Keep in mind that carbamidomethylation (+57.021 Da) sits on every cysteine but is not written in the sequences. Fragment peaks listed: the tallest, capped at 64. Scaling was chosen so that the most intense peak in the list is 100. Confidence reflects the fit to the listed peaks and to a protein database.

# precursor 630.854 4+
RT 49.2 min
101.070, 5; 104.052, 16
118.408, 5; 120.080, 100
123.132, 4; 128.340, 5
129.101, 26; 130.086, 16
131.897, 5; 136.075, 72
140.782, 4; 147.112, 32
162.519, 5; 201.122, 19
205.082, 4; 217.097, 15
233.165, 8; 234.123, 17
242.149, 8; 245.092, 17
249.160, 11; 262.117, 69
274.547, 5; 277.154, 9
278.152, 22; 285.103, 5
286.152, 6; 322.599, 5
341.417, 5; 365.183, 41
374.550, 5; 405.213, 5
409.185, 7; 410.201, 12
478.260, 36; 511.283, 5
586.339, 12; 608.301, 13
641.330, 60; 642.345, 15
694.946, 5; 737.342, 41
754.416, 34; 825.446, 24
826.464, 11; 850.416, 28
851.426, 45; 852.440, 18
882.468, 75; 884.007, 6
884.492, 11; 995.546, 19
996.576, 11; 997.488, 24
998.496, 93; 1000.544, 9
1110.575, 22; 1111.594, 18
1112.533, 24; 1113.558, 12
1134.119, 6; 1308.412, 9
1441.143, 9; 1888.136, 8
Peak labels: 147.112: y1; 278.152: y2; 365.183: y3; 478.260: y4; 641.330: y5; 754.416: y6; 825.446: y7; 882.468: y8; 995.546: y9; 1110.575: y10; 129.101: y1-H2O; 130.086: y1-NH3; 286.152: b5-NH3++; 242.149: int. LGA; 405.213: int. GALY; 104.052: imm(M); 136.075: imm(Y)
Candidate sequences:
#1 STRRSIRLPETIDLGALYLSMK | 90%
Mods: none
Chemical formula: C110H190N32O33S
Monoisotopic mass: 2519.3894 Da
Source protein: Pleckstrin (PLEK, P08567)
Species: Homo sapiens
Precursor neutral mass: 2519.387 Da
Order not shown by the fragments: S1-I12

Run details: The sample material stems from Homo sapiens. Digestion of the proteins employed trypsin. These are HCD spectra.